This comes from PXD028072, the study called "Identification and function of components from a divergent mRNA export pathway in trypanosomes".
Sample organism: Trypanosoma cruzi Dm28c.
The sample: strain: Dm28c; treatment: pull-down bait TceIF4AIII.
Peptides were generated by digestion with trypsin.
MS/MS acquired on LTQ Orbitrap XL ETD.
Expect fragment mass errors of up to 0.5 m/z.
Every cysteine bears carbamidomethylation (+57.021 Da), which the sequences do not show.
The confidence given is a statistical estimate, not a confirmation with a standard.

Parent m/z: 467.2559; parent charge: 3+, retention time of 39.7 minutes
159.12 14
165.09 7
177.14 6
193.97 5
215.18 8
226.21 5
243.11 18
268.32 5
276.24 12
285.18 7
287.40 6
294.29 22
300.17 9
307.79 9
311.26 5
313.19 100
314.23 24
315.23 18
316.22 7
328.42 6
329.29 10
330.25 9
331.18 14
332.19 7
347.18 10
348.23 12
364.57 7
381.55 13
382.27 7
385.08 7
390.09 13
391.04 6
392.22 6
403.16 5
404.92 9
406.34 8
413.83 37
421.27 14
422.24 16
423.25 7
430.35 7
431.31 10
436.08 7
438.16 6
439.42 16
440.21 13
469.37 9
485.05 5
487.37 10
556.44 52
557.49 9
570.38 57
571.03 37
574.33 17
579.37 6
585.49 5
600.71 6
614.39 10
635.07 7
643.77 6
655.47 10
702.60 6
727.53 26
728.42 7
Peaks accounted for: 329.29 [y3 +PGR] | 430.35 [y4 +T] | 487.37 [y5 +G] | 574.33 [y6 +S] | 579.37 [y12²⁺] | 243.11 [b2 +LE] | 614.39 [b6] | 727.53 [b7 +I] | 413.83 [b8²⁺ +V] | 311.26 [y3-H2O] | 570.38 [y12-H2O²⁺] | 404.92 [b8-H2O²⁺] | 728.42 [b7 iso1]
Call: LESGVQIVSGTPGR
Certainty: 99%
Modified residues: none
Calculated mass: 1398.7467 Da
Precursor error: -0.6 ppm
Backbone bonds with an ion: 7 of 13
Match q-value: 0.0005
From protein: Probable eukaryotic initiation factor 4A (TCDM_08391, V5ASE8)
Species: Trypanosoma cruzi